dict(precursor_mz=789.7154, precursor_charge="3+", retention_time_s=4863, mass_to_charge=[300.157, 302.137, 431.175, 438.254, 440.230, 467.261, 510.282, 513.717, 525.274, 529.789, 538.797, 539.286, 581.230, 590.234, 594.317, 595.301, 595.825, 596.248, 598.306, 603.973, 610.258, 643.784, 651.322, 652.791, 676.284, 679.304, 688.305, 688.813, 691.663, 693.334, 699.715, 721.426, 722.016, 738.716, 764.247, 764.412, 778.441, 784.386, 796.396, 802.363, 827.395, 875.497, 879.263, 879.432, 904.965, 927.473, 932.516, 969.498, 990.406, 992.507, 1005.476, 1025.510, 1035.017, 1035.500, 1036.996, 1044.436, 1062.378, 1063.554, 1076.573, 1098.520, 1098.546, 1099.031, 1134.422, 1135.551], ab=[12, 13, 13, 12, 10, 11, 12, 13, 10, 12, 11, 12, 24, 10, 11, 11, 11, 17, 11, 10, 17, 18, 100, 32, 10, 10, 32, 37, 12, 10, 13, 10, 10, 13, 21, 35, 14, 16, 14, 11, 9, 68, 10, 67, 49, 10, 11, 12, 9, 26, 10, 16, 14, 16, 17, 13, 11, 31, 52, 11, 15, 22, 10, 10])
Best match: RTPDGTEN(+0.98)GDFLALDLGGTNFR 0.80
Precursor neutral mass: 2366.124 Da
What each peak is:
300.16 int. ALD
513.72 b10-H2O²⁺
596.25 b11²⁺
643.78 b12-H2O²⁺
651.32 y6
652.79 b12²⁺
679.30 b13-H2O²⁺
688.31 b13²⁺
688.81 b13²⁺+i
764.41 y7
802.36 b15²⁺
879.43 y8
992.51 y9
1044.44 b10
1063.55 y10

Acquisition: Organism of origin: Homo sapiens. Sample details: material: cerebral cortex; clinical group: Alzheimer disease; extract: sarkosyl-insoluble fraction. Digestion protease: trypsin. Data were collected on timsTOF Pro.